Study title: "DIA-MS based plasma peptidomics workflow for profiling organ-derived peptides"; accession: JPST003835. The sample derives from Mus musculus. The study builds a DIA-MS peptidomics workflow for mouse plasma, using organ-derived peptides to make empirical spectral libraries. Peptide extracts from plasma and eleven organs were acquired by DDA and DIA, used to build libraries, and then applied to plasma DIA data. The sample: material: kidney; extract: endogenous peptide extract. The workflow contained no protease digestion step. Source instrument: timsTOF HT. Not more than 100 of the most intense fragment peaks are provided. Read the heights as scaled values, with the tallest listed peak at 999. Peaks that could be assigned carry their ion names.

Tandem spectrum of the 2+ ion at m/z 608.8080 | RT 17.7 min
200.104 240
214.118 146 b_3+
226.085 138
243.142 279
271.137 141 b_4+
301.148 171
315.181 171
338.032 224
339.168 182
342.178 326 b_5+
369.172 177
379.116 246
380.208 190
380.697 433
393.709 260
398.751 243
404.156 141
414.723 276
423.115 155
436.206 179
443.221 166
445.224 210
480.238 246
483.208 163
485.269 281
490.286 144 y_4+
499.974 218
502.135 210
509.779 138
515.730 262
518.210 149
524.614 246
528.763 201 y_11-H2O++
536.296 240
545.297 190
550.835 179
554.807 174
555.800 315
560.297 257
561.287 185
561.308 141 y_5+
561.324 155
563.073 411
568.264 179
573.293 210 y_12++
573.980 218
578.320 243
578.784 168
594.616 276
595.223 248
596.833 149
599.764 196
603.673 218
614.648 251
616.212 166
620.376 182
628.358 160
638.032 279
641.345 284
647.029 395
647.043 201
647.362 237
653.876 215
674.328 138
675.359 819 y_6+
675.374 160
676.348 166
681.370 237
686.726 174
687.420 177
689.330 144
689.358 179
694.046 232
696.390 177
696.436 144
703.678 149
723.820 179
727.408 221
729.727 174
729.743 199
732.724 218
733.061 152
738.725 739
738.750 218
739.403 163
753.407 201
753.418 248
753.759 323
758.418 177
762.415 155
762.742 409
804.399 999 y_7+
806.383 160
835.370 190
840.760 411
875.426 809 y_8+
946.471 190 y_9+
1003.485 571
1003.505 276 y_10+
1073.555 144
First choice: AAAGAAENAFRAP
Conf.: secure, 99%
Modifications: none; Monoisotopic mass: 1215.5996 Da; Precursor error: +1.5 ppm; Intensity explained: 18%; Backbone bonds with an ion: 8 of 12; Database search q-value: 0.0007; Precursor neutral mass: 1215.601 Da; Order not fixed by the main ion series: F10-P13